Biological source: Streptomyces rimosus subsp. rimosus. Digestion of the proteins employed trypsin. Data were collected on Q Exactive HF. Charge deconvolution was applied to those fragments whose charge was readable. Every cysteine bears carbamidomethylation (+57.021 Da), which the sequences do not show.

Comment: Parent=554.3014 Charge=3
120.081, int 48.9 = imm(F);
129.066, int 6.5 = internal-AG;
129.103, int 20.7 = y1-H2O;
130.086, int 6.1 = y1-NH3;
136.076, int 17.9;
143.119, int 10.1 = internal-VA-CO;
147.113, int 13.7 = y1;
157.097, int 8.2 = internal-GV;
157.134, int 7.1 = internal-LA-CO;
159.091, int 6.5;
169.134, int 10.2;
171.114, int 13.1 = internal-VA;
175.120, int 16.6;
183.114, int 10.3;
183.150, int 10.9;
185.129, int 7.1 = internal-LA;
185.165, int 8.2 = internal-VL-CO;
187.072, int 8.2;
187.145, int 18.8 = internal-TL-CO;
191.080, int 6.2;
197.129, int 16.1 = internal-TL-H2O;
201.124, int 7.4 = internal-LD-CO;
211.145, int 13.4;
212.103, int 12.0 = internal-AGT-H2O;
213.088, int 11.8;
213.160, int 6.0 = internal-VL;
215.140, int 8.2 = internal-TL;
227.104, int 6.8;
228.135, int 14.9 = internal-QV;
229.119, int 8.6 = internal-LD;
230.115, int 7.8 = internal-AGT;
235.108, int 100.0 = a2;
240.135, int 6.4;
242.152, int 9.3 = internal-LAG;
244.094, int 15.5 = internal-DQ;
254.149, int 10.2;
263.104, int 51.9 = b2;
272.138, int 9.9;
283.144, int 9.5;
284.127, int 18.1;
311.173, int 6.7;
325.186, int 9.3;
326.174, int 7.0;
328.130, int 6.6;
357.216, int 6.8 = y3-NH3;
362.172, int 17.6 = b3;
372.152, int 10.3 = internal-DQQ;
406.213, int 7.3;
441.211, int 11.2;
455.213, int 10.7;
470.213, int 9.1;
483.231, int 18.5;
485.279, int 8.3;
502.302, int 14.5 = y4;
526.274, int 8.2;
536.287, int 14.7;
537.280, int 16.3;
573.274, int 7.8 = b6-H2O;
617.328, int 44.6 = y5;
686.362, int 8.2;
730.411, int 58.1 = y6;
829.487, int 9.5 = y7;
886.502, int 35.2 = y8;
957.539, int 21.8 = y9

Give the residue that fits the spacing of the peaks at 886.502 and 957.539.
Taking the difference yields 71.037, in agreement with alanine (A), residue mass 71.037.

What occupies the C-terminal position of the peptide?
Lysine (K).

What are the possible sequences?
1) DFVAGTLAGVLDQQVK: confident, 99%